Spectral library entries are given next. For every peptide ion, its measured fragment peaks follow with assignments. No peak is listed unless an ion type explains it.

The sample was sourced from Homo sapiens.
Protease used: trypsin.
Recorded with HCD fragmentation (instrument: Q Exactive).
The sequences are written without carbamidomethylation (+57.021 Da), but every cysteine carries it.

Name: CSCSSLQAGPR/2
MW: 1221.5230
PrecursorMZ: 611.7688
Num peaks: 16
133.04 100 a1
175.12 79 y1
220.07 88 a2
230.06 37 b2-H2O
248.07 54 b2
255.15 17 y2-NH3
312.17 17 y3-NH3
329.19 51 y3
390.09 16 b3-H2O
400.23 84 y4
408.10 31 b3
528.29 54 y5
641.37 39 y6
728.40 65 y7
815.44 90 y8
975.46 54 y9
Posterior probability: 0.99

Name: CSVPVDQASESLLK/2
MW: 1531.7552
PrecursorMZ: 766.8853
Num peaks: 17
129.10 46 y1-H2O
130.09 12 y1-NH3
133.04 25 a1
147.11 22 y1
220.07 24 a2
230.06 63 b2-H2O
242.19 6 y2-H2O
248.07 43 b2
260.20 10 y2
312.15 14 int. PVD
329.13 100 b3-H2O
347.14 40 b3
460.32 4 y4
593.82 5 y11^2
875.48 4 y8
990.52 14 y9
1186.63 23 y11
Posterior probability: 0.99